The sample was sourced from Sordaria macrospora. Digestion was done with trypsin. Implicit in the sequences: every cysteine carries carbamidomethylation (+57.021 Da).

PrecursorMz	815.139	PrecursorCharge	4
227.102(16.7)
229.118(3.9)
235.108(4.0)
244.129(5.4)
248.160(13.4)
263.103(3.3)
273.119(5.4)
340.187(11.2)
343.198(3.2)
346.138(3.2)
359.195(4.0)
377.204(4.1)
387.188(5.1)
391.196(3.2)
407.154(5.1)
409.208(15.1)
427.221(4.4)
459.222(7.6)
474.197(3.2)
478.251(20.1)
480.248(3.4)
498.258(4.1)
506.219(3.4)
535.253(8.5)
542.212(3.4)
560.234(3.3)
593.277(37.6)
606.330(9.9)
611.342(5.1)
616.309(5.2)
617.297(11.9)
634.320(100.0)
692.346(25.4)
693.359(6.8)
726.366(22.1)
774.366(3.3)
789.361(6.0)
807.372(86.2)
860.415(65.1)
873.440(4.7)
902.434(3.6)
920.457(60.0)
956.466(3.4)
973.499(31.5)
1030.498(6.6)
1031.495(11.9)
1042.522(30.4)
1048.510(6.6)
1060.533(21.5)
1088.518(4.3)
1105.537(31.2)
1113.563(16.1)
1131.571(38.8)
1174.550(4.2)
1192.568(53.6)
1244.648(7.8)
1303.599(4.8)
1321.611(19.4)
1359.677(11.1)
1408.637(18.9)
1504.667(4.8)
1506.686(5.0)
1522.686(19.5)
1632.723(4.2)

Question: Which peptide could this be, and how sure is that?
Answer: KDQYVPEISALDFTQNSESGQLDVDTETK
Probability correct: 0.99

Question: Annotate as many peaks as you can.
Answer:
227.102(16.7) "b2-NH3"
229.118(3.9) "LD internal"
235.108(4.0) "DF-CO internal"
244.129(5.4) "b2"
248.160(13.4) "y2"
263.103(3.3) "DF internal"
273.119(5.4) "SGQ internal"
340.187(11.2) "PEI internal"
343.198(3.2) "unknown"
346.138(3.2) "unknown"
359.195(4.0) "y3-H2O"
377.204(4.1) "y3"
387.188(5.1) "SALD internal"
391.196(3.2) "QYV internal"
407.154(5.1) "DQY internal"
409.208(15.1) "unknown"
427.221(4.4) "PEIS internal"
459.222(7.6) "unknown"
474.197(3.2) "unknown"
478.251(20.1) "y4"
480.248(3.4) "unknown"
498.258(4.1) "PEISA internal"
506.219(3.4) "unknown"
535.253(8.5) "b4"
542.212(3.4) "unknown"
560.234(3.3) "unknown"
593.277(37.6) "y5"
606.330(9.9) "unknown"
611.342(5.1) "PEISAL internal"
616.309(5.2) "b5-H2O"
617.297(11.9) "b5-NH3"
634.320(100.0) "b5"
692.346(25.4) "y6"
693.359(6.8) "unknown"
726.366(22.1) "unknown"
774.366(3.3) "unknown"
789.361(6.0) "y7-H2O"
807.372(86.2) "y7"
860.415(65.1) "b7"
873.440(4.7) "unknown"
902.434(3.6) "unknown"
920.457(60.0) "y8"
956.466(3.4) "b8-NH3"
973.499(31.5) "b8"
1030.498(6.6) "y9-H2O"
1031.495(11.9) "y9-NH3"
1042.522(30.4) "b9-H2O"
1048.510(6.6) "y9"
1060.533(21.5) "b9"
1088.518(4.3) "y10-NH3"
1105.537(31.2) "y10"
1113.563(16.1) "b10-H2O"
1131.571(38.8) "b10"
1174.550(4.2) "y11-H2O"
1192.568(53.6) "y11"
1244.648(7.8) "b11"
1303.599(4.8) "y12-H2O"
1321.611(19.4) "y12"
1359.677(11.1) "b12"
1408.637(18.9) "y13"
1504.667(4.8) "y14-H2O"
1506.686(5.0) "unknown"
1522.686(19.5) "y14"
1632.723(4.2) "y15-H2O"

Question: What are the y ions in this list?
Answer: y2, y3, y4, y5, y6, y7, y8, y9, y10, y11, y12, y13 and y14.

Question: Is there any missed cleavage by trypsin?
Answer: After K1; 1 in total.

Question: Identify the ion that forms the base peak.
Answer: m/z 634.320 is due to b5, that is, the first 5 residues (KDQYV), charge 1+.

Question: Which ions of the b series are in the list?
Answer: b2, b4, b5, b7, b8, b9, b10, b11 and b12.